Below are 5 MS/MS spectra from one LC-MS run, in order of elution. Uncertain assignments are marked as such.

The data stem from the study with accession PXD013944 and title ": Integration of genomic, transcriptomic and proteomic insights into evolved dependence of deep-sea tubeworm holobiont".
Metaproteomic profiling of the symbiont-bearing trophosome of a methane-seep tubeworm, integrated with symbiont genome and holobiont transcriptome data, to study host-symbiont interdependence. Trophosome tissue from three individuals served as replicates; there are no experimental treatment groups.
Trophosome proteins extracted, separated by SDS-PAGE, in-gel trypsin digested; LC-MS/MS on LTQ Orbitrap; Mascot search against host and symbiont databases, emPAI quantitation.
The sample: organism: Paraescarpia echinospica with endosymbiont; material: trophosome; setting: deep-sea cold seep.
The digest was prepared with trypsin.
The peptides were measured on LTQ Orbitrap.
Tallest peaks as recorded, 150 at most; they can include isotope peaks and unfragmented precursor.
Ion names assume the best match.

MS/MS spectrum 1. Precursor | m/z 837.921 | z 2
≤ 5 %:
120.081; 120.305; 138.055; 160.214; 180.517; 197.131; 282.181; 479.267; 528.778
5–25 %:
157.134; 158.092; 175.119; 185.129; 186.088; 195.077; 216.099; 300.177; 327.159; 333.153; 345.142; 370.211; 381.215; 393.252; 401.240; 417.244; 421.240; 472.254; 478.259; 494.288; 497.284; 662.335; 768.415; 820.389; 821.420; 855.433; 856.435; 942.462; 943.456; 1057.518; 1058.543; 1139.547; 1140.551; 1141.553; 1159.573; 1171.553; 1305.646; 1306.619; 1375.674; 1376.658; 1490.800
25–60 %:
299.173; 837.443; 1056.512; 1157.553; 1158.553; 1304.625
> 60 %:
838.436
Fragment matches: 175.119 -> y1, 855.433 -> y7, 942.462 -> y8, 1056.512 -> y9, 1157.553 -> y10, 1304.625 -> y11, 1375.674 -> y12, 185.129 -> b2, 299.173 -> b3, 370.211 -> b4, 158.092 -> y1-NH3, 1139.547 -> y10-H2O, 157.134 -> a2, 186.088 -> internal NA, 216.099 -> internal TN, 120.081 -> imm F, 300.177 -> b3 iso1, 856.435 -> y7 iso1, 1057.518 -> y9 iso1, 1140.551 -> y10-H2O iso1, 1141.553 -> y10-H2O iso2, 1158.553 -> y10 iso1
Rank 1: ALNAFTNSSTNSYKR with an M+1 precursor [99%]

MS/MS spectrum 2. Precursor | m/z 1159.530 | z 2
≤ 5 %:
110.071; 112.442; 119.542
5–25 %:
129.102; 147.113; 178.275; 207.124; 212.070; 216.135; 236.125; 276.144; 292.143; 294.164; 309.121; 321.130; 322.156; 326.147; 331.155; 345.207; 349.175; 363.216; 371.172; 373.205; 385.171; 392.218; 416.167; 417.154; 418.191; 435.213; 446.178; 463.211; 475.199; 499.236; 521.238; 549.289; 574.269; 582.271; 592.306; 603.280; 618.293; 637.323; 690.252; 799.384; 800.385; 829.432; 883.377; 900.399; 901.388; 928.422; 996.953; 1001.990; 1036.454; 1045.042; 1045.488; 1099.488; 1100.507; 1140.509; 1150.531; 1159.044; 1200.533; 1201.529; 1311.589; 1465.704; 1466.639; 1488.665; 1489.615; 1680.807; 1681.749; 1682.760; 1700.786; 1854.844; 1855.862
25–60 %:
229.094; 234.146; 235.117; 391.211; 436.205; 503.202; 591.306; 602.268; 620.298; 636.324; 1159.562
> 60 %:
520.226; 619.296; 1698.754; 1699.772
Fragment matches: 147.113 -> y1, 234.146 -> y2, 349.175 -> y3, 436.205 -> y4, 549.289 -> y5, 636.324 -> y6, 799.384 -> y7, 928.422 -> y8, 1099.488 -> y10, 1200.533 -> y11, 1698.754 -> y15, 1854.844 -> y17, 229.094 -> b2, 326.147 -> b3, 463.211 -> b4, 520.226 -> b5, 619.296 -> b6, 829.432 -> b8, 1681.749 -> b15, 129.102 -> y1-H2O, 216.135 -> y2-H2O, 418.191 -> y4-H2O, 1311.589 -> y12-NH3, 1036.454 -> y19-NH3++, 212.070 -> b2-NH3, 309.121 -> b3-NH3, 446.178 -> b4-NH3, 503.202 -> b5-NH3, 602.268 -> b6-NH3, 1100.507 -> b10-NH3, 435.213 -> a4, 1150.531 -> parent-NH3++, 292.143 -> internal PHG, 371.172 -> internal PLC[+57.0215], 391.211 -> internal PHGV, 499.236 -> internal PLC[+57.0215]Q, 110.071 -> imm H, 620.298 -> b6 iso1, 637.323 -> y6 iso1, 800.385 -> y7 iso1, 1201.529 -> y11 iso1, 1682.760 -> b15 iso1, 1855.862 -> y17 iso1
Rank 1: NNPHGVPLC[+57.0215]QTGNEYSISDSK with an M+1 precursor [70%]; else NNPHGVPLC[+57.0215]Q[+0.9840]TGNEYSISDSK [25%]
Either deamidation, or the instrument picked a heavier isotope.

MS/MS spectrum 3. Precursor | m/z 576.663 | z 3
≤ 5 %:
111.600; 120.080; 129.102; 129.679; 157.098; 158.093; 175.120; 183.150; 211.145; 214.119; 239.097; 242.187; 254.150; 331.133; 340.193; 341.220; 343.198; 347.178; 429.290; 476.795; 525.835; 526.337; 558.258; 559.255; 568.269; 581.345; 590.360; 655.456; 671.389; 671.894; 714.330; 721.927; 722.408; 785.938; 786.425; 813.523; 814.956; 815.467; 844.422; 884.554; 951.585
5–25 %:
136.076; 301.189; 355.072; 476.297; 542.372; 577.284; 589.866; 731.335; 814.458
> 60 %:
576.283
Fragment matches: 175.120 -> y1, 951.585 -> y8, 476.297 -> y8++, 525.835 -> y9++, 589.866 -> y10++, 671.389 -> y11++, 721.927 -> y12++, 785.938 -> y14++, 814.458 -> y15++, 157.098 -> b2, 214.119 -> b3, 158.093 -> y1-NH3, 581.345 -> y10-NH3++, 129.102 -> a2, 136.076 -> imm Y, 476.795 -> y8++ iso1, 526.337 -> y9++ iso1, 671.894 -> y11++ iso1, 814.956 -> y15++ iso1
Rank 1: VGGATYQVPVEVRPVR with an M+1 precursor [90%]

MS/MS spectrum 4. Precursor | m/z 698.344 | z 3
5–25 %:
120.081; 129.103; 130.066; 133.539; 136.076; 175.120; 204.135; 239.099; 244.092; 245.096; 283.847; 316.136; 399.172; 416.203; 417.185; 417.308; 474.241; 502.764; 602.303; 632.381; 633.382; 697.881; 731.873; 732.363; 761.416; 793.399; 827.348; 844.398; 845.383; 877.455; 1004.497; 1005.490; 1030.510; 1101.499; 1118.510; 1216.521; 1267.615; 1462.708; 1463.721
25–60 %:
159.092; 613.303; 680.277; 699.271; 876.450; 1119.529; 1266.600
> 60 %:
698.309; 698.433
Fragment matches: 175.120 -> y1, 632.381 -> y5, 761.416 -> y6, 876.450 -> y7, 474.241 -> y8++, 1004.497 -> y9, 502.764 -> y9++, 1119.529 -> y10, 1266.600 -> y11, 1462.708 -> y13, 731.873 -> y13++, 1101.499 -> y10-H2O, 244.092 -> internal DGA, 245.096 -> internal PM[+15.9949], 316.136 -> internal PM[+15.9949]A, 613.303 -> internal PM[+15.9949]ATPV, 120.081 -> imm F, 633.382 -> y5 iso1, 877.455 -> y7 iso1, 1463.721 -> y13 iso1
Rank 1: GGVPM[+15.9949]ATPVFDGADESEIKR with an M+1 precursor [90%]

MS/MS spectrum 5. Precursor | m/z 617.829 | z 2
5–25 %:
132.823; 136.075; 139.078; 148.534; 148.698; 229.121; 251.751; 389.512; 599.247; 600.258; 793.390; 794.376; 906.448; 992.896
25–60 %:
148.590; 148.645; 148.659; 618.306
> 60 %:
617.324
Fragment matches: 793.390 -> y7, 906.448 -> y8, 229.121 -> b2, 617.324 -> parent++
Rank 1: LDVLDGMETIK with an M+1 precursor [75%]; else none of these [25%]